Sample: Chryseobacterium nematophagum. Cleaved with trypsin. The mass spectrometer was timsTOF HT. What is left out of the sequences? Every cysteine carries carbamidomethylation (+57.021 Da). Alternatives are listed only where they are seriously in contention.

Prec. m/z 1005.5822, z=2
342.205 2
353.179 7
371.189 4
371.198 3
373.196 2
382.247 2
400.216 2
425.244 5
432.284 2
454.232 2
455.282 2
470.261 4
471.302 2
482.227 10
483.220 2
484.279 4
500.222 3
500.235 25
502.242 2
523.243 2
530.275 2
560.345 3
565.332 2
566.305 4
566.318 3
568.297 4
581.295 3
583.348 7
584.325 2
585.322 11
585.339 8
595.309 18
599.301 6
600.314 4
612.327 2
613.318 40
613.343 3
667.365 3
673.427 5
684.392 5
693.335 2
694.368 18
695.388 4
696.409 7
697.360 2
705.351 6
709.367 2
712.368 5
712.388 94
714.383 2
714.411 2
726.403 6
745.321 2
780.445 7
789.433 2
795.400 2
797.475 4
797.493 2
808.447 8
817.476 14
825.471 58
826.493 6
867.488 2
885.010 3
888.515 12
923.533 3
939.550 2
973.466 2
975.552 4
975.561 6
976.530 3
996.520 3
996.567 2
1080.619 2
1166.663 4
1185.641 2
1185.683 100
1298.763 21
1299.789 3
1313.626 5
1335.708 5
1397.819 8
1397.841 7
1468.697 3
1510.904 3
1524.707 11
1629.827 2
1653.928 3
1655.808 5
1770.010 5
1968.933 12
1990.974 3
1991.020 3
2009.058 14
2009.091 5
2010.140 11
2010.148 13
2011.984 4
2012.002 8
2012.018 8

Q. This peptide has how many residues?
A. The peptide has 19 residues.

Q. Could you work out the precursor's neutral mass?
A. The value is 2009.150 Da, the product of (m/z − 1.00728) and 2.

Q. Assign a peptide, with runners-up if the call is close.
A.
  ELQEIVLPISAGSIQLATK, confident, 99%

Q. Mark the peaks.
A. 1185.683 [y12] | 712.388 [b6] | 825.471 [b7] | 613.318 [b5] | 500.235 [b4] | 1298.763 [y13] | 694.368 [b6-H2O] | 595.309 [b5-H2O] | 817.476 [y8] | 2010.148 [p] | 888.515 [y9] | 585.322 [a5] | 482.227 [b4-H2O] | 808.447 [b7-NH3] | 353.179 [b3-H2O] | 1397.841 [y14] | 673.427 [y6] | 684.392 [a6] | 975.552 [y10] | 797.475 [a7] | 470.261 [internal QEIV] | 371.189 [b3] | 484.279 [internal LQEI] | 1510.904 [y15] | 560.345 [y5] | 432.284 [y4] | 342.205 [internal EIV] | 996.567 [p-H2O++]